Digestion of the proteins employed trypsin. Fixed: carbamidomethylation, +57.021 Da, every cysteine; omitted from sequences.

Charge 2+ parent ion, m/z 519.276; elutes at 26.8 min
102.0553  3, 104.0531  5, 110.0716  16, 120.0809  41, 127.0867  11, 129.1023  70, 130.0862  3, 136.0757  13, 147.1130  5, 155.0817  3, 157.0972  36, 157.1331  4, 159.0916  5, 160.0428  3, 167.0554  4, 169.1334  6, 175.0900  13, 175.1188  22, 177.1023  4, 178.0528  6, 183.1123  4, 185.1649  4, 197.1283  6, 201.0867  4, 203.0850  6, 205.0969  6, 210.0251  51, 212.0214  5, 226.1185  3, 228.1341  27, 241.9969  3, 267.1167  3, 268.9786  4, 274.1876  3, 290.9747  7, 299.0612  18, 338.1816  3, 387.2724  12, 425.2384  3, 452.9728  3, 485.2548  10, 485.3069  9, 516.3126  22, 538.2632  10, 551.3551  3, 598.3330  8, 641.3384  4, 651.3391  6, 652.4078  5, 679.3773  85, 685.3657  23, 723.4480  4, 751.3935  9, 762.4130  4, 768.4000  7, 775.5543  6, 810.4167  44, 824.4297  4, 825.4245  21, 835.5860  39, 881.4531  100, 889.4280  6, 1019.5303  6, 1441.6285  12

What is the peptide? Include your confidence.
GVAMYELVR
How sure: almost certain, 99%

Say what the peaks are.
y7 (881.4531); y5 (679.3773); a2 (129.1023); y6 (810.4167); b2 (157.0972); b3 (228.1341); y1 (175.1188); y4 (516.3126); Imm-Y (136.0757); internal AM-CO (175.0900); y3 (387.2724); internal AM (203.0850); Imm-M (104.0531); y2 (274.1876); Imm-E (102.0553)

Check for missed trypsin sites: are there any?
Count: 0.